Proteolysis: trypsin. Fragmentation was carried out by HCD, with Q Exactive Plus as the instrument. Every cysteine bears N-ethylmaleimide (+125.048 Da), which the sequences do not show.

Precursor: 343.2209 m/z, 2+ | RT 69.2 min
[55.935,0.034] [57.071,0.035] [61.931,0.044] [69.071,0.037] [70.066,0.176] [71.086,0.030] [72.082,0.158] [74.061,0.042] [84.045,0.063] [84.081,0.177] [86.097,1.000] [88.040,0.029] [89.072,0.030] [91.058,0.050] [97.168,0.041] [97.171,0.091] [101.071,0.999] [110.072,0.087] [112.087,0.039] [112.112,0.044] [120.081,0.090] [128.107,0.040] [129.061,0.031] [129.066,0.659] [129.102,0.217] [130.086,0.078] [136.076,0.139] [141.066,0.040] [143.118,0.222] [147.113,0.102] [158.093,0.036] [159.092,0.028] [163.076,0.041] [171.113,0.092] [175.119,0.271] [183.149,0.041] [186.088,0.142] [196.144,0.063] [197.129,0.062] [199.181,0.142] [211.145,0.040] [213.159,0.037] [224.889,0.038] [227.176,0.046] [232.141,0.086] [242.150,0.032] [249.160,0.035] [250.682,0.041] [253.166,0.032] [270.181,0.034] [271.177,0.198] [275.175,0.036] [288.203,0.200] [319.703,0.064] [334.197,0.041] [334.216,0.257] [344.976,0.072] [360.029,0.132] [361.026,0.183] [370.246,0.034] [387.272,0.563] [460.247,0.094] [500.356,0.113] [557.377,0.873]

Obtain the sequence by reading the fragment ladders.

The 2+ precursor at m/z 343.2209 corresponds to a neutral mass of 684.427 Da.

y ladder, starting at 19.018 for water plus a proton, read from the C-terminus:
y1 175.119: +156.101 = R
y2 288.203: +113.084 = L/I
y3 387.272: +99.069 = V
y4 500.356: +113.084 = L/I
y5 557.377: +57.021 = G
Mass difference, last y ion to MH+: 128.06 = perhaps Q, or A + G (order unknown)

b-ion series, N-terminus onward, starting at 1.007 (a proton):
b 129.066: +128.059 = perhaps Q, or A + G (order unknown)
b 186.088: +57.022 = G

Reading, N- to C-terminus: <gap 128.059>GLVLR (unresolved stretches are given as masses). Mass does not tell L from I, so L stands for either.

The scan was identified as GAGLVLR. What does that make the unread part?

GA accounts for the 128.059 gap (calc. 128.059).
Calculated mass 684.428 Da; observed 684.427 Da.

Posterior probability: 0.99
Interpreted peaks: 72.08 = immonium V, 86.10 = immonium L/I, 101.07 = a2, 112.09 = immonium R-NH3, 129.07 = b2, 143.12 = GL-CO internal, 158.09 = a3, 171.11 = GL internal, 175.12 = y1, 186.09 = b3, 213.16 = LV internal, 242.15 = AGL internal, 250.68 = y4^2, 270.18 = GLV internal, 271.18 = y2-NH3, 288.20 = y2, 334.22 = precursor-H2O^2, 370.25 = y3-NH3, 387.27 = y3, 500.36 = y4, 557.38 = y5